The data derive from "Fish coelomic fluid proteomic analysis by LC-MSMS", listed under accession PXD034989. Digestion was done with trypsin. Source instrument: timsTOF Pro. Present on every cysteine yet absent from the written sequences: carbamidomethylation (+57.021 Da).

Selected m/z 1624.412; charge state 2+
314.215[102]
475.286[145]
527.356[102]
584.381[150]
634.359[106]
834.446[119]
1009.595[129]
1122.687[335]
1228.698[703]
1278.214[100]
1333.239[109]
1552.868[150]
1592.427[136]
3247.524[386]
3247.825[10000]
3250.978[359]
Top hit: SLILVGLAQNLPDSTLGDLVPLIAEALAM[+15.9949]GVK
Chance of being right: 0.60
Identified fragments: 634.359 -> y6 | 834.446 -> y8 +EA | 1228.698 -> y12 | 1333.239 -> y26++ | 1009.595 -> b10 | 1122.687 -> b11 +L | 3247.825 -> precursor